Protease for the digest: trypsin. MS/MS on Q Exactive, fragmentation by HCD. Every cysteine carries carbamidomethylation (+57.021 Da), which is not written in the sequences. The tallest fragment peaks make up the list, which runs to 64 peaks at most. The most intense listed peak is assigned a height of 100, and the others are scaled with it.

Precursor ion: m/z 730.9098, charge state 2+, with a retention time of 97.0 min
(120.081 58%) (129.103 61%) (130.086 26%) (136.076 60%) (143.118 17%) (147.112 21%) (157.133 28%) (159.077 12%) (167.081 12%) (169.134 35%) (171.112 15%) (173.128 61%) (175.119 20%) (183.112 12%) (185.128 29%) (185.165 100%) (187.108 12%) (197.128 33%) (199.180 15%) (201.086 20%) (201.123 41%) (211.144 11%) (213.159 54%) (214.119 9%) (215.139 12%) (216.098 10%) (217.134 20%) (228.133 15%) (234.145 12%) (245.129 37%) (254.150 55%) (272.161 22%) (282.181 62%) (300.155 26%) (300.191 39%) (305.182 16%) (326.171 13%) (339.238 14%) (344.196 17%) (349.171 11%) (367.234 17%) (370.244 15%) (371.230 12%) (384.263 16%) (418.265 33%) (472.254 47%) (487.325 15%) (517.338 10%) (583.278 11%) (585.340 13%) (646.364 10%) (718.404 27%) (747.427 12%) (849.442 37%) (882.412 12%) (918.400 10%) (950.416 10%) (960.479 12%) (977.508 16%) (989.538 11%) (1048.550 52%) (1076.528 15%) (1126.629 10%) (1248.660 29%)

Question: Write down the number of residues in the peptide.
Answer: It has 14 residues.

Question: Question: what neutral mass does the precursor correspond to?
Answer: The expression (m/z − 1.00728) × 2 evaluates to 1459.805 Da.

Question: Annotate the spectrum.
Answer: y1 +K 147.11, y3 +GT 305.18, y4 +L 418.27, y5 +V 517.34, y7 +SN 718.40, y8 +M 849.44, y9 +Q 977.51, y10 +A 1048.55, y12 +SI 1248.66, b2 +LV 213.16, b3 +S 300.19, y1-H2O 129.10, y1-NH3 130.09, y9-NH3 960.48, b3-H2O 282.18, a2 185.17, int(SIA-H2O) 254.15, int(SIA) 272.16, int(VSIA) 371.23

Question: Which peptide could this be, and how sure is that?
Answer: LVSIAQMSNVLGTK, 0.99

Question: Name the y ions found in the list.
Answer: y1, y3, y4, y5, y7, y8, y9, y10 and y12.

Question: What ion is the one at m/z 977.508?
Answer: m/z 977.508 corresponds to y9, i.e. the last 9 residues (QMSNVLGTK), charge 1+.